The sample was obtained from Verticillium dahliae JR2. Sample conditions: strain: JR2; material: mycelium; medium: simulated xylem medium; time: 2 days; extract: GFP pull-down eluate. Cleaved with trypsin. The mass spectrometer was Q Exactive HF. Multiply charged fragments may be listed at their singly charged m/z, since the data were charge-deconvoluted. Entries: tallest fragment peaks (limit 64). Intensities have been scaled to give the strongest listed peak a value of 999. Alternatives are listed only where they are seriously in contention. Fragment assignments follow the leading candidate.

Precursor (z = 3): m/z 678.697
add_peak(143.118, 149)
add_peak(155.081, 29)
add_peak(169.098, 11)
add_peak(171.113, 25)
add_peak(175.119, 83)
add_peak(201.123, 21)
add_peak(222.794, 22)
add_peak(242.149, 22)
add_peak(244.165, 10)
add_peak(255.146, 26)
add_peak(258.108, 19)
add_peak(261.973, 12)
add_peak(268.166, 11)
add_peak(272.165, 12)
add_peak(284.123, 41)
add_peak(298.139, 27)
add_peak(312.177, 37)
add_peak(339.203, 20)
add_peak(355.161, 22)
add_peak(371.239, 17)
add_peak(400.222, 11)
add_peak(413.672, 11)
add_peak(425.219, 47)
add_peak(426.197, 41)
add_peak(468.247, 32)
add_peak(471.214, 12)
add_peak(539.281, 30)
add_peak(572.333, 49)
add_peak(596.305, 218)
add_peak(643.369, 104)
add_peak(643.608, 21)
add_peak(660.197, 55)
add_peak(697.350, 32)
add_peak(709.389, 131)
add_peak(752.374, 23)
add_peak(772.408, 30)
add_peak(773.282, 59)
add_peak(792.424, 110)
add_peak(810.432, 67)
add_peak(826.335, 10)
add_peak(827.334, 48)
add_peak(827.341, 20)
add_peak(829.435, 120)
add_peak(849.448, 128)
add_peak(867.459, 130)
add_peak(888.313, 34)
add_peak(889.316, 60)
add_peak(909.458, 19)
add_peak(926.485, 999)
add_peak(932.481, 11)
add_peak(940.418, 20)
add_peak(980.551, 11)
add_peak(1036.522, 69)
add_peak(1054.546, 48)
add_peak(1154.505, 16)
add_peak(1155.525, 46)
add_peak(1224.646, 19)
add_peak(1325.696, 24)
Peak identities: 143.118 -> a1 | 155.081 -> int(PG) | 169.098 -> int(PA) | 171.113 -> b1 | 175.119 -> y1 | 242.149 -> int(QI) | 258.108 -> int(EQ) | 268.166 -> b2 | 284.123 -> int(PGE) | 298.139 -> int(PAE) | 312.177 -> y2 | 339.203 -> b3 | 355.161 -> int(PGEA) | 400.222 -> int(QITG) | 426.197 -> int(PAEQ) | 468.247 -> b4 | 539.281 -> int(PAEQI) | 572.333 -> y4 | 596.305 -> b5 | 643.369 -> y5 | 709.389 -> b6 | 772.408 -> y6 | 792.424 -> b7-H2O | 810.432 -> b7 | 829.435 -> y7 | 849.448 -> b8-H2O | 867.459 -> b8 | 909.458 -> y8-NH3 | 926.485 -> y8 | 932.481 -> y17++ | 980.551 -> b9 | 1036.522 -> y9-H2O | 1054.546 -> y9 | 1224.646 -> y11 | 1325.696 -> y12
Best candidate: [Carbamidomethyl]-IPAEQITGLQPGEAFIHR
Confidence: 90%
Formula: C91H144N26O27
Monoisotopic mass: 2033.0694 Da
Explained intensity: 82%
Backbone bonds with an ion: 16 of 17
Measured neutral mass: 2033.069 Da
Order taken from the database: F15-I16